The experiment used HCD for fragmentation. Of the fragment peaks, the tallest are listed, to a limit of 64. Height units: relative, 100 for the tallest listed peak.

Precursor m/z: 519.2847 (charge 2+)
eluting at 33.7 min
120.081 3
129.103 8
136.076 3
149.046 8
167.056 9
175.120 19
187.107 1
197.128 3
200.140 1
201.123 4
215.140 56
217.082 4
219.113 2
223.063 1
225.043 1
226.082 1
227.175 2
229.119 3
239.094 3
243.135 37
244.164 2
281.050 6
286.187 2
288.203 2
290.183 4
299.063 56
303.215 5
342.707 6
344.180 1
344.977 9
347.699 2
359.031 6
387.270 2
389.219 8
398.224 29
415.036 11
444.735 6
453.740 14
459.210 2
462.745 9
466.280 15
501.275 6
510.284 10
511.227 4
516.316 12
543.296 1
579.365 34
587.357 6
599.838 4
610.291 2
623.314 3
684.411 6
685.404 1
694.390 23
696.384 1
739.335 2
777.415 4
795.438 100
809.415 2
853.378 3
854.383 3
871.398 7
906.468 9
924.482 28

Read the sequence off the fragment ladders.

Neutral precursor mass: 1036.555 Da, from m/z 519.2847 at charge 2+.

y ions: C-terminus first, starting mass water plus a proton (19.018):
y1 175.120: +156.102 = R
y2 303.215: +128.095 = K
y3 466.280: +163.065 = Y
y4 579.365: +113.085 = L/I
y5 694.390: +115.025 = D
y6 795.438: +101.048 = T
y7 924.482: +129.044 = E
Last y -> MH+ (whole peptide): 113.08 = L/I

From a start of one proton (1.007), the b ions read from the N-terminal end:
b2 243.135: +242.128 = a gap that fits E + L/I, or K + N (order open)
b3 344.180: +101.045 = T
b4 459.210: +115.030 = D

The matched peptide reads LETDLYKR and has a calculated mass of 1036.555 Da. The mass differences alone cannot distinguish L from I.

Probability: 0.99
Peak assignments: 136.08 is immonium Y | 175.12 is y1 | 201.12 is int(DL-CO) | 215.14 is a2 | 217.08 is int(TD) | 229.12 is int(DL) | 243.14 is b2 | 286.19 is y2-NH3 | 290.18 is y4^2 | 303.22 is y2 | 344.18 is b3 | 347.70 is y5^2 | 389.22 is y6-H2O^2 | 398.22 is y6^2 | 453.74 is y7-H2O^2 | 459.21 is b4 | 462.75 is y7^2 | 466.28 is y3 | 510.28 is p-H2O^2 | 579.37 is y4 | 694.39 is y5 | 795.44 is y6 | 906.47 is y7-H2O | 924.48 is y7